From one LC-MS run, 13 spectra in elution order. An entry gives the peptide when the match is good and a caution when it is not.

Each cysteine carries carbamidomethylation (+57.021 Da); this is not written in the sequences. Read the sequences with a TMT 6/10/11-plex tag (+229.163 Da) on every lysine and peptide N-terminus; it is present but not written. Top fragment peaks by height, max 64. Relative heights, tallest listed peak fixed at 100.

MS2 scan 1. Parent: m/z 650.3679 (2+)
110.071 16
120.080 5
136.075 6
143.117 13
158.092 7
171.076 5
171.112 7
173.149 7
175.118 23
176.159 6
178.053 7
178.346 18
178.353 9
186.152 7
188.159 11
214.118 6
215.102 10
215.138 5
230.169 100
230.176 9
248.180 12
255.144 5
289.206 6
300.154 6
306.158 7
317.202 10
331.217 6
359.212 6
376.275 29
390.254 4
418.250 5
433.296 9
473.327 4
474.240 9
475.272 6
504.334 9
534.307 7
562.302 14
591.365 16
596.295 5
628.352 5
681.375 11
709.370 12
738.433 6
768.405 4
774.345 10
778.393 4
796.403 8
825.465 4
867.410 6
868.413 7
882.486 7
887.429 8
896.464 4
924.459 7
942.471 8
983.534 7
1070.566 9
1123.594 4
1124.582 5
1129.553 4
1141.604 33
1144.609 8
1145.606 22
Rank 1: STYQSQK
Chance of being right: 0.50
Also possible: none of these (confidence 0.50)
Neutral mass: 1298.721 Da
Identified fragments:
110.071 16 ?
120.080 5 ?
136.075 6 Y immonium
143.117 13 ?
158.092 7 ?
171.076 5 ?
171.112 7 ?
173.149 7 ?
175.118 23 ?
176.159 6 ?
178.053 7 ?
178.346 18 ?
178.353 9 ?
186.152 7 ?
188.159 11 ?
214.118 6 ?
215.102 10 ?
215.138 5 ?
230.169 100 intact tag
230.176 9 ?
248.180 12 ?
255.144 5 ?
289.206 6 a1
300.154 6 ?
306.158 7 ?
317.202 10 b1
331.217 6 ?
359.212 6 ?
376.275 29 y1
390.254 4 a2
418.250 5 b2
433.296 9 ?
473.327 4 ?
474.240 9 ?
475.272 6 ?
504.334 9 y2
534.307 7 ?
562.302 14 ?
591.365 16 y3
596.295 5 ?
628.352 5 ?
681.375 11 a4
709.370 12 b4
738.433 6 ?
768.405 4 a5
774.345 10 ?
778.393 4 b5-H2O
796.403 8 b5
825.465 4 ?
867.410 6 ?
868.413 7 ?
882.486 7 y5
887.429 8 ?
896.464 4 a6
924.459 7 b6
942.471 8 ?
983.534 7 y6
1070.566 9 ?
1123.594 4 ?
1124.582 5 ?
1129.553 4 ?
1141.604 33 ?
1144.609 8 ?
1145.606 22 ?

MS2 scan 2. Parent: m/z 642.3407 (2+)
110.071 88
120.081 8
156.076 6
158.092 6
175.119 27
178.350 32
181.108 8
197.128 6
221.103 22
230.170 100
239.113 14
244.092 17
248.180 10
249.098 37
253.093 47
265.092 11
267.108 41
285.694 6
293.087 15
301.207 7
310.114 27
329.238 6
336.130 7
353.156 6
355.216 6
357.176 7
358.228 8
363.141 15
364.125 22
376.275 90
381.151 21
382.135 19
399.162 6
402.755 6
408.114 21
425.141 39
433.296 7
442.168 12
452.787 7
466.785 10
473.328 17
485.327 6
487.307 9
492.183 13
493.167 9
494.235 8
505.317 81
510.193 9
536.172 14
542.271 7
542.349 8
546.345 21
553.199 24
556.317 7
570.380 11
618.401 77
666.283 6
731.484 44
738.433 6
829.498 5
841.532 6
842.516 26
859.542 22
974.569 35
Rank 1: none found
Neutral mass: 1282.667 Da

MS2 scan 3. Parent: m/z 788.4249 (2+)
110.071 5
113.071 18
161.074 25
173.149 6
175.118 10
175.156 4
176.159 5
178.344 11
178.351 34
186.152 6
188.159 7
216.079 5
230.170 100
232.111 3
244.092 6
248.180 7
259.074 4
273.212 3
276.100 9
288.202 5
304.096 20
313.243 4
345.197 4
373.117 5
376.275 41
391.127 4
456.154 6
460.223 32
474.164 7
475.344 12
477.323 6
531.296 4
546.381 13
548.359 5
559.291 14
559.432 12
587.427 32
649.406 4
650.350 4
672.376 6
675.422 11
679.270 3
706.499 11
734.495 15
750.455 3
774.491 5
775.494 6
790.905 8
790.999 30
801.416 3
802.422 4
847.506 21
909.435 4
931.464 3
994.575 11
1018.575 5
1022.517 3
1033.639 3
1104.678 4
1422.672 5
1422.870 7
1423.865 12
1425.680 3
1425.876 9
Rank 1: no reliable match
Neutral mass: 1574.835 Da

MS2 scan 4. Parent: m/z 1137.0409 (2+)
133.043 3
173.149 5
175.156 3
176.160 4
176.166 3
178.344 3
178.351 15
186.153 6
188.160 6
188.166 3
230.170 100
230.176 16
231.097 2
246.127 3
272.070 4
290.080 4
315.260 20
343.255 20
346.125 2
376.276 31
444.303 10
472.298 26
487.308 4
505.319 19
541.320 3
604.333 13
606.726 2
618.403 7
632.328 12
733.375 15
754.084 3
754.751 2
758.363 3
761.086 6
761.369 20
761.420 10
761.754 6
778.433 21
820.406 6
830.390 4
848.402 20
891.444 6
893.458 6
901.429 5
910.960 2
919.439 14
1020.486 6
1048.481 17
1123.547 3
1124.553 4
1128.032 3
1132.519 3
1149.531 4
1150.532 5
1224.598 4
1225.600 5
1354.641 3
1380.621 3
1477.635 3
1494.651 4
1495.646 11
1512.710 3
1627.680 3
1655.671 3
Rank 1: unidentified
Neutral mass: 2272.067 Da
Seems to contain ions of: IECESAETTEDCIEK (2+, m/z 1136.54): y1 376.276, b2 472.298, y2 505.319, y3 618.403, b3 632.328, b4 761.369, y4 778.433, b5 848.402, y5 893.458, b6 919.439, b7 1048.481, y7 1123.547, b8 1149.531, y8 1224.598, b11 1494.651

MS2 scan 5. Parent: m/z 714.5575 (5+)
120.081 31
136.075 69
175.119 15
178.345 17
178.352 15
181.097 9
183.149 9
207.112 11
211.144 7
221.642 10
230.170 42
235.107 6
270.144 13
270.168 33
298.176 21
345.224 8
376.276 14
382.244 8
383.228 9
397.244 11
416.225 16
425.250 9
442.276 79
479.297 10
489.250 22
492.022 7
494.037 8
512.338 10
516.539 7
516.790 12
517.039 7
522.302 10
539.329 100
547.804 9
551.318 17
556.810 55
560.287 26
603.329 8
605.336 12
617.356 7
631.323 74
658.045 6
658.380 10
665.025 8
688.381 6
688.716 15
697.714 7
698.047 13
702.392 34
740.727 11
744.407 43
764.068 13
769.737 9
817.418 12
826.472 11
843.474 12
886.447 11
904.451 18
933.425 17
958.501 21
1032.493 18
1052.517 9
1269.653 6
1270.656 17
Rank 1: none found
Neutral mass: 3567.751 Da

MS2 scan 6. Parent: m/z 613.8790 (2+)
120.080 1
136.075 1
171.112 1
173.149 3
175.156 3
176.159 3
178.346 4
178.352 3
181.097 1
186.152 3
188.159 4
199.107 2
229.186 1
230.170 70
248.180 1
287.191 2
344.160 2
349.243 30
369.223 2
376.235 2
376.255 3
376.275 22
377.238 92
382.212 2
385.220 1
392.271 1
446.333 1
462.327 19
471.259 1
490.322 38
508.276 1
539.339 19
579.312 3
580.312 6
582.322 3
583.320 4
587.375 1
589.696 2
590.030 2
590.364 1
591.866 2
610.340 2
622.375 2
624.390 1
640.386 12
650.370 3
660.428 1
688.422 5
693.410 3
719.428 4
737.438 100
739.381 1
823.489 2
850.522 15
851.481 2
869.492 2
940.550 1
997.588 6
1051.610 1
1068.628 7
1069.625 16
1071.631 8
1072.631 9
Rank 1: unassigned
Neutral mass: 1225.743 Da

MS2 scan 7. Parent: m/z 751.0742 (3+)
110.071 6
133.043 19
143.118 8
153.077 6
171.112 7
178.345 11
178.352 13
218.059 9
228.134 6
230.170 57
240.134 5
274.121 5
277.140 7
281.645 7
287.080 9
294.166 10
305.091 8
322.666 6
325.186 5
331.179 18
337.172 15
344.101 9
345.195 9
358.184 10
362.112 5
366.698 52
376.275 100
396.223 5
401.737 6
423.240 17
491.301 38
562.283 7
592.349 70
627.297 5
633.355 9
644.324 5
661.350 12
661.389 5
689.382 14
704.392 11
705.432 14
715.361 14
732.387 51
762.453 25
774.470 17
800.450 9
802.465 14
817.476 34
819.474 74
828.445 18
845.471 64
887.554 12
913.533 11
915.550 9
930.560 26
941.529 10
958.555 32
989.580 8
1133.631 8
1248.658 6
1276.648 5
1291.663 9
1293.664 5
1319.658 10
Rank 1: unassigned
Neutral mass: 2250.201 Da

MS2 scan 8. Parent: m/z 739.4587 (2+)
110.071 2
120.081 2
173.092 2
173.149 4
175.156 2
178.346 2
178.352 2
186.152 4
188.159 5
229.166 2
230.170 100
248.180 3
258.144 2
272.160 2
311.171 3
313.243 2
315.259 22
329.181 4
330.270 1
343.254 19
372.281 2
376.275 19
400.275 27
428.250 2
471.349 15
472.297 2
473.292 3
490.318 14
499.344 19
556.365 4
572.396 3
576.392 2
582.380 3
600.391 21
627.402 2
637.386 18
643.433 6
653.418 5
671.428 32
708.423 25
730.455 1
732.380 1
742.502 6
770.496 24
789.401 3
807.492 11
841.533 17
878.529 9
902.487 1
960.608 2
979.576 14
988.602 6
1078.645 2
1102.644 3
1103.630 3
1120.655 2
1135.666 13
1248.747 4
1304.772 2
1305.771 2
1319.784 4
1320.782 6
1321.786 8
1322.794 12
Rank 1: unassigned
Neutral mass: 1476.903 Da

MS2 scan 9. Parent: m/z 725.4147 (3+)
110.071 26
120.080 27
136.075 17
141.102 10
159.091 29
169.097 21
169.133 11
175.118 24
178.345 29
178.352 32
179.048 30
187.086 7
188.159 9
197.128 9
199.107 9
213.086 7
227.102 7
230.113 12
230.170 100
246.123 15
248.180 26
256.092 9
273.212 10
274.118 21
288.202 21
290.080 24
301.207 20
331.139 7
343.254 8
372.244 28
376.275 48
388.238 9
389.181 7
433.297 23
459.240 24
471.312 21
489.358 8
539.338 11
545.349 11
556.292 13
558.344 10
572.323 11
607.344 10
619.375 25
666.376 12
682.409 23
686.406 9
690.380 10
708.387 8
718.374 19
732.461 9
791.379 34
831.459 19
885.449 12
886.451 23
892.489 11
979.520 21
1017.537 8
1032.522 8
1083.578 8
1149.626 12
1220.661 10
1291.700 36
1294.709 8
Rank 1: no confident match
Neutral mass: 2173.222 Da
Seems to contain ions of: AAVSCLWGK (2+, m/z 725.41): b2 372.244, y1 376.275, y2 433.297, b3 471.312, b4 558.344, y3 619.375, b5 718.374, y4 732.461, b6 831.459, y5 892.489, y6 979.520, b7 1017.537, y8 1149.626

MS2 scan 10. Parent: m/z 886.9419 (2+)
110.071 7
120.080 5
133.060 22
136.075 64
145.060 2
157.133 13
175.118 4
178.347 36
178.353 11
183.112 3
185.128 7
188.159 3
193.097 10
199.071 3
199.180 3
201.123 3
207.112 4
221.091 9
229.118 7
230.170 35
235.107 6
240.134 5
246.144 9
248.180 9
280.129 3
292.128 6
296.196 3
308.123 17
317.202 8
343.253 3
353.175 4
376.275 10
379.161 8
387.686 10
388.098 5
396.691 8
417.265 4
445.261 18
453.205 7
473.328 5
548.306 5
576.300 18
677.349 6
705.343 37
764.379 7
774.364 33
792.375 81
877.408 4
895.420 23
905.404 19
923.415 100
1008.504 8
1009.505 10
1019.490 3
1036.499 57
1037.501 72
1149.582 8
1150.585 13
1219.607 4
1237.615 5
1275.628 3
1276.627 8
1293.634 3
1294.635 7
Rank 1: no peptide assigned
Neutral mass: 1771.869 Da

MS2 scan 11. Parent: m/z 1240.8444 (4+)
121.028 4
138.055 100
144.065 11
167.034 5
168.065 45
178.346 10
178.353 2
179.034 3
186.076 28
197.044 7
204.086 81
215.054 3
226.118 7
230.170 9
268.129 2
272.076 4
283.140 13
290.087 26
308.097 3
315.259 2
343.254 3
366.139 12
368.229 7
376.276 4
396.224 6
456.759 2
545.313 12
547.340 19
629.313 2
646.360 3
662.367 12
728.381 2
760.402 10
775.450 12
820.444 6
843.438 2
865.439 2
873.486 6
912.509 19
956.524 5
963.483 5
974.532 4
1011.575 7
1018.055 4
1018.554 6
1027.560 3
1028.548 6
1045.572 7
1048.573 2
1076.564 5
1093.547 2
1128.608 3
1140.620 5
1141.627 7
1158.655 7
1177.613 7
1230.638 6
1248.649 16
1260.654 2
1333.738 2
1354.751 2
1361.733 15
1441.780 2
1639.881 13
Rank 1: unassigned
Neutral mass: 4959.348 Da

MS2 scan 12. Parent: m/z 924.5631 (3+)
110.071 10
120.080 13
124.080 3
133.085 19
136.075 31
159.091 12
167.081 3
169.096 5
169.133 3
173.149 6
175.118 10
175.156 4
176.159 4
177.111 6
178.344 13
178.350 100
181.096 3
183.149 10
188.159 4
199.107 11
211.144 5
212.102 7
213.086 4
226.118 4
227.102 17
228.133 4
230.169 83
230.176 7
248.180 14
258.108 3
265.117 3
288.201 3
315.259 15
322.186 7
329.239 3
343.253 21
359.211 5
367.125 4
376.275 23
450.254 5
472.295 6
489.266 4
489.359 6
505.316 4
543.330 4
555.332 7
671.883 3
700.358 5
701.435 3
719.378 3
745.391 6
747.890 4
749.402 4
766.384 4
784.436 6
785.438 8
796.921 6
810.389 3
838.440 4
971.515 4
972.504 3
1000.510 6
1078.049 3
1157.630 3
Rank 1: unassigned
Neutral mass: 2770.667 Da

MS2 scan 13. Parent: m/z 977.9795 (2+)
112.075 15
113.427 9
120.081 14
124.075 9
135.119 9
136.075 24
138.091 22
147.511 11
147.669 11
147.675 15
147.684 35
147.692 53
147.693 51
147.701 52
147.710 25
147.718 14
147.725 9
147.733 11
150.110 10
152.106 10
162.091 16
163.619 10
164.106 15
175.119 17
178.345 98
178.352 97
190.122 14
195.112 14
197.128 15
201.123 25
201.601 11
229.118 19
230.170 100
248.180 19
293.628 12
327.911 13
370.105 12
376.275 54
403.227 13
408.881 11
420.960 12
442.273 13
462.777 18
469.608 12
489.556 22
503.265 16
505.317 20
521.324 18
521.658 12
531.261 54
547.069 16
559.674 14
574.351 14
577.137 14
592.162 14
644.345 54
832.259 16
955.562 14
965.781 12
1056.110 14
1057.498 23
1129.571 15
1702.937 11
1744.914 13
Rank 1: no peptide assigned
Neutral mass: 1953.944 Da

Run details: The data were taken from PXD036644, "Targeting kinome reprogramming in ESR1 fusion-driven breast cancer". Species in the dataset: Homo sapiens and Mus musculus. The study profiles proteome, phosphoproteome and enriched kinome of estrogen receptor-positive breast cancer patient-derived xenograft tumors, including ESR1 fusion-driven models, to find kinase reprogramming that could be targeted. Tumors were compared in multiplexed TMT experiments with deep fractionation and by targeted kinobead assays. Sample details: material: patient-derived xenograft tumor; clinical group: ER-positive breast cancer; fraction: 04. Proteins were cut into peptides with trypsin. Tandem mass spectra were obtained on LTQ Orbitrap by means of HCD fragmentation.